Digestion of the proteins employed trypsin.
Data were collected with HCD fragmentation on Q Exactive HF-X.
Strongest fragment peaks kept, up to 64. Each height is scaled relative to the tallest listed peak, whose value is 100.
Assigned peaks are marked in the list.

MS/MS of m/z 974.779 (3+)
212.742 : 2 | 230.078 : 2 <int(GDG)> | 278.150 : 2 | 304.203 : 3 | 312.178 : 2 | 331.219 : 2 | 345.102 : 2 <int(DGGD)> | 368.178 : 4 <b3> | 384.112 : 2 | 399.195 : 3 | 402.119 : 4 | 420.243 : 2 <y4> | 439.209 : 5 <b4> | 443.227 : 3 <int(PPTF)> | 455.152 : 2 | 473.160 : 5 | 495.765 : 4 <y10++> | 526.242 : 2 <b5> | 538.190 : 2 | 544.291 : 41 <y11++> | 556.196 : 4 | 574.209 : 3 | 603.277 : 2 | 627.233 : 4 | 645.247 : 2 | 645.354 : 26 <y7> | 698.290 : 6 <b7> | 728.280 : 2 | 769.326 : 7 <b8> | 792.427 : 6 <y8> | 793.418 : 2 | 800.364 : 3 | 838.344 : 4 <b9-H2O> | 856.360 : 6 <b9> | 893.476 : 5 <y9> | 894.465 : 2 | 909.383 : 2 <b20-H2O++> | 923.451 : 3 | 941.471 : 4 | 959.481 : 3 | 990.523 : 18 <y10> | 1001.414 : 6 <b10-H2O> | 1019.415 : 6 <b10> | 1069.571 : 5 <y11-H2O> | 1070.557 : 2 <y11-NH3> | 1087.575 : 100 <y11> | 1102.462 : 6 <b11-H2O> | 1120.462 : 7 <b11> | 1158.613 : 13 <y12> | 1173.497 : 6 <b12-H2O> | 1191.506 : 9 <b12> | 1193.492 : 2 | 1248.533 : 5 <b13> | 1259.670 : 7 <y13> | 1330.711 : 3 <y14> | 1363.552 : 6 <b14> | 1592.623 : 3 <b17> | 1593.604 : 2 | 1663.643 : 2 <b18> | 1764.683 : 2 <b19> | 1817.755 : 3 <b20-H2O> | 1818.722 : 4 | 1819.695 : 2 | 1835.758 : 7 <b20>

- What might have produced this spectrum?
  VMHASGDASYTAGDGGDATAPPTFPGASSVK
P(correct): 0.99

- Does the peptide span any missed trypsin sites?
  Missed sites: 0.

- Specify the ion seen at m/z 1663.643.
  Assignment for m/z 1663.643: b18, i.e. the first 18 residues (VMHASGDASYTAGDGGDA), charge 1+.